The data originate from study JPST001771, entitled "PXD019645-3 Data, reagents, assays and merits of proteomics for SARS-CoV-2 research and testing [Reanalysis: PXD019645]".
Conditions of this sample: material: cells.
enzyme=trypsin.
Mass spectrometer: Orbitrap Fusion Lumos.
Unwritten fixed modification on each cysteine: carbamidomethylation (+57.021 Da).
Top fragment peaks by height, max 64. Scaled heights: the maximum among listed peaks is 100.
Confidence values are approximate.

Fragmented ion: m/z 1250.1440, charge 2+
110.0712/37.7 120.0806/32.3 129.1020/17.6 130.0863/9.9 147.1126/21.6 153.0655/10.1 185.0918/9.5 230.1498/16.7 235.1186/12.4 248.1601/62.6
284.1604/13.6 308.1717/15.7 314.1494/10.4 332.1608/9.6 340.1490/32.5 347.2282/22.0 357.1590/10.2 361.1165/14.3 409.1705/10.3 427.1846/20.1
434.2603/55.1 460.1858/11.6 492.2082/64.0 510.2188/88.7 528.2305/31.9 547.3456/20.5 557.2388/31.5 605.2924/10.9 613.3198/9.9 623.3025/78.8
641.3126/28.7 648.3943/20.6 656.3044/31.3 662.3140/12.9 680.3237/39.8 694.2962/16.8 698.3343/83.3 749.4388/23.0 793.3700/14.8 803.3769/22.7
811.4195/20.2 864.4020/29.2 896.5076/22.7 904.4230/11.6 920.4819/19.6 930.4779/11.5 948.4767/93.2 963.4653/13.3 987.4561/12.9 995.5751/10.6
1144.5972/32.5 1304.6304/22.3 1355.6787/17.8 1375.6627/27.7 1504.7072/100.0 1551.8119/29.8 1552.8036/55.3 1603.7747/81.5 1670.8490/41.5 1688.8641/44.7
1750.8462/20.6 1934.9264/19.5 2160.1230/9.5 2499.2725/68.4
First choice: [-17.0265]-QLDSTIGIHPVCAEVFTTLSVTK
Confidence in the match: 0.99
Modified residues: cyclisation to pyroglutamate on the N-terminus
Formula: C111H179N27O36S
Intensity explained: 86%
Bonds covered: 19 of 22
Precursor neutral mass: 2498.273 Da
Order not fixed by the main ion series: Q1-D3, P10-V11
Peak annotations:
147.1126: y1
248.1601: y2
347.2282: y3
434.2603: y4
547.3456: y5
648.3943: y6
749.4388: y7
896.5076: y8
995.5751: y9
1355.6787: y12
1551.8119: y14
1688.8641: y15
2160.1230: y20
340.1490: b3
427.1846: b4
528.2305: b5
641.3126: b6
698.3343: b7
811.4195: b8
948.4767: b9
1144.5972: b11
1304.6304: b12
1375.6627: b13
1504.7072: b14
1603.7747: b15
1750.8462: b16
129.1020: y1-H2O
130.0863: y1-NH3
230.1498: y2-H2O
1670.8490: y15-H2O
409.1705: b4-H2O
510.2188: b5-H2O
623.3025: b6-H2O
680.3237: b7-H2O
1934.9264: b18-H2O
613.3198: a6
920.4819: a9
2499.2725: p
235.1186: int. HP
308.1717: int. GIH
357.1590: int. PVC
361.1165: int. CAE
460.1858: int. VCAE
557.2388: int. PVCAE
656.3044: int. PVCAEV
110.0712: immonium H
120.0806: immonium F
1552.8036: y14 M+1